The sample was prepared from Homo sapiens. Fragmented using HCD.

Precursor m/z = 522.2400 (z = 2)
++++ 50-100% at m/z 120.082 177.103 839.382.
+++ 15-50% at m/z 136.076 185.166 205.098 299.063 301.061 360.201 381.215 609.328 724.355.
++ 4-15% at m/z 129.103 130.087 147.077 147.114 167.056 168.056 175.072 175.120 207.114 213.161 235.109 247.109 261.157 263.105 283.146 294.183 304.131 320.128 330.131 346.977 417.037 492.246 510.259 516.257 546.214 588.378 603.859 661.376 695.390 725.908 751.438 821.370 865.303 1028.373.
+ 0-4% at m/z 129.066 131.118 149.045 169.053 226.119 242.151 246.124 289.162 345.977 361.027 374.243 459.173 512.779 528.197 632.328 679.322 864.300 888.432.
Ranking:
  GFDDVESFK, probability 99%
Calculated monoisotopic mass: 1042.4607 Da
Precursor error: +4.5 ppm
Share of listed intensity explained: 61%
From protein: Chitotriosidase-1 (CHIT1, Q13231)
Position in protein: 333-341
Species: Homo sapiens
Precursor neutral mass: 1042.465 Da
Peak annotations:
Imm-F: 120.082
y1-H2O: 129.103
y1-NH3: 130.087
y1: 147.114
a2: 177.103
b2: 205.098
SF-CO internal: 207.114
SF internal: 235.109
FD internal: 263.105
y2: 294.183
b3: 320.128
DDV internal: 330.131
y3: 381.215
DDVE internal: 459.173
y4-H2O: 492.246
y4: 510.259
y5: 609.328
y6: 724.355
y7-H2O: 821.370
y7: 839.382